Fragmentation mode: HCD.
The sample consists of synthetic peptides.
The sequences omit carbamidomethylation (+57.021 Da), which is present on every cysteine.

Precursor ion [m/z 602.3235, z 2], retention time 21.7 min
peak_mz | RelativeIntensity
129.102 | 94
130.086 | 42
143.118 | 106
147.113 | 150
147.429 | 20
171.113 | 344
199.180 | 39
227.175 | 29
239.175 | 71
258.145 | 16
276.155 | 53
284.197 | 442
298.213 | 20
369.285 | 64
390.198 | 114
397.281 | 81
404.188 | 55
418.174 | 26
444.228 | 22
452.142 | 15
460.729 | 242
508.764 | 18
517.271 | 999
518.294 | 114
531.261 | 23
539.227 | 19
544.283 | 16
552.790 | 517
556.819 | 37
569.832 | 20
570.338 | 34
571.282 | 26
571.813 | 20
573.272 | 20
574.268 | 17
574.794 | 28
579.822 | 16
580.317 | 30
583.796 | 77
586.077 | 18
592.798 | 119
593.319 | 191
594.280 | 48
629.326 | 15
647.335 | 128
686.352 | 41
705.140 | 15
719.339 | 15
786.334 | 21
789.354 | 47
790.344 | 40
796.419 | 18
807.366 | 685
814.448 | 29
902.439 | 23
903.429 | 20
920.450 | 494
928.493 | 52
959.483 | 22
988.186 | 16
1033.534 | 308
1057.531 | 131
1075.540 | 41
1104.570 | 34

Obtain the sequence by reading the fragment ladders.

Precursor (2+) at m/z 602.3235: neutral mass 1202.632 Da.

Here is the y series, read from the C-terminus and starting from water plus a proton (19.018):
y1 147.113: +128.095 = K
y2 276.155: +129.042 = E
y3 390.198: +114.043 = N
y4 518.294: +128.096 = K
y5 647.335: +129.041 = E
y6 807.366: +160.031 = C(+57.02)
y7 920.450: +113.084 = L/I
y8 1033.534: +113.084 = L/I
y9 1104.570: +71.036 = A
Whole peptide (MH+) minus the last y ion: 99.07 = V

b series read N-terminus first; origin at a proton (1.007):
b2 171.113: +170.106 = possibly A + V, or G + L/I
b3 284.197: +113.084 = L/I
b4 397.281: +113.084 = L/I
b6 686.352: +289.071 = possibly C(+57.02) + E
b7 814.448: +128.096 = K
b8 928.493: +114.045 = N
b9 1057.531: +129.038 = E
From the last b ion up to MH+ less water: 128.10 = K

Result: VALLCEKNEK, 1202.633 Da (calculated). Note that the steps do not separate L from I.

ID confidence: almost certain, 99%
Peak assignments: y1-H2O = 129.102, y1-NH3 = 130.086, a2 = 143.118, y1 = 147.113, b2 = 171.113, int. LL-CO = 199.180, int. LL = 227.175, y2-H2O = 258.145, y2 = 276.155, b3 = 284.197, int. ALL = 298.213, a4 = 369.285, y3 = 390.198, b4 = 397.281, y6^2 = 404.188, int. CEK = 418.174, y7^2 = 460.729, y8^2 = 517.271, y4 = 518.294, int. LCEK = 531.261, y9^2 = 552.790, prec-H2O^2 = 593.319, y5-H2O = 629.326, y5 = 647.335, b6 = 686.352, y6-H2O = 789.354, y6-NH3 = 790.344, y6 = 807.366, b7 = 814.448, y7-H2O = 902.439, y7-NH3 = 903.429, y7 = 920.450, b8 = 928.493, y8 = 1033.534, b9 = 1057.531, y9 = 1104.570